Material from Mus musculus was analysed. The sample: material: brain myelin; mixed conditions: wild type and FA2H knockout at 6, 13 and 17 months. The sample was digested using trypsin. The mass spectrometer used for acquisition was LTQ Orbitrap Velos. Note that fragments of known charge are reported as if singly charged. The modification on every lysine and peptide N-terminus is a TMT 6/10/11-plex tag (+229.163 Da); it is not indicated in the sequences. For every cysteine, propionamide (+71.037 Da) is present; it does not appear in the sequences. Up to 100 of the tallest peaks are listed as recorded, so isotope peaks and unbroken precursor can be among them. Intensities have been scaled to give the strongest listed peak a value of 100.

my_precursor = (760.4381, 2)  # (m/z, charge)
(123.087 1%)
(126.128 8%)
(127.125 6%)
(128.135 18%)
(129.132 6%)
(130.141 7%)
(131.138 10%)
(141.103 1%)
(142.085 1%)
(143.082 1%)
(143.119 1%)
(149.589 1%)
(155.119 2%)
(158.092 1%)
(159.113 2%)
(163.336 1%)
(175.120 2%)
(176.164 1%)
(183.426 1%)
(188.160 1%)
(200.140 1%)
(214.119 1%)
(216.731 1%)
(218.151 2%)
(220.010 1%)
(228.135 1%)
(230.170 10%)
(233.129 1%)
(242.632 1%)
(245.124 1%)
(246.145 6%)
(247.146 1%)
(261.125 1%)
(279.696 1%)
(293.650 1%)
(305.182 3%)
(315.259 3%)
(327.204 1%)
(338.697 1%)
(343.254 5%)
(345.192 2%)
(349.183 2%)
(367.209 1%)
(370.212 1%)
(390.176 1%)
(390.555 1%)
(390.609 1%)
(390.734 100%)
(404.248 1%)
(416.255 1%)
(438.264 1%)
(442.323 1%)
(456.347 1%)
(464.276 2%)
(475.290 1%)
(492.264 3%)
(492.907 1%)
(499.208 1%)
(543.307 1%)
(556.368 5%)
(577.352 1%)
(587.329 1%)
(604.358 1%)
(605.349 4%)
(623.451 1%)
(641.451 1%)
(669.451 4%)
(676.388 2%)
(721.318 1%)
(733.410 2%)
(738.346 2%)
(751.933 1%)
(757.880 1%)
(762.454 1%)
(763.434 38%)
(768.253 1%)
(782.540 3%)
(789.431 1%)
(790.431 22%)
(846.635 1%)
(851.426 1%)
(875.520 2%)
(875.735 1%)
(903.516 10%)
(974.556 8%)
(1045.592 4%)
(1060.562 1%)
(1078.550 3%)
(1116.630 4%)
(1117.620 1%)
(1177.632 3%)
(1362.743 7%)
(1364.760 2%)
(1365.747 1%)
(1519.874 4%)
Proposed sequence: LVNILPYESSR (confidence 90%)
Elemental formula: C66[13C]4H115N16[15N]O20
Calculated mass: 1518.8609 Da
Matched intensity: 28%
Protein match: Receptor-type tyrosine-protein phosphatase S (Ptprs, B0V2N1)
Taxon: Mus musculus
Neutral mass: 1518.862 Da
Order not fixed by the main ion series: P6-E8
Matched peaks: 126.128 -> reporter ion | 127.125 -> reporter ion | 128.135 -> reporter ion | 129.132 -> reporter ion | 130.141 -> reporter ion | 131.138 -> reporter ion | 158.092 -> y1-NH3 | 175.120 -> y1 | 230.170 -> cleaved tag | 245.124 -> y2-NH3 | 315.259 -> a1 | 343.254 -> b1 | 349.183 -> y3 | 442.323 -> b2 | 556.368 -> b3 | 669.451 -> b4 | 721.318 -> y6-NH3 | 738.346 -> y6 | 751.933 -> precursor-NH3(2+) | 782.540 -> b5 | 851.426 -> y7 | 1078.550 -> y9 | 1177.632 -> y10 | 1519.874 -> precursor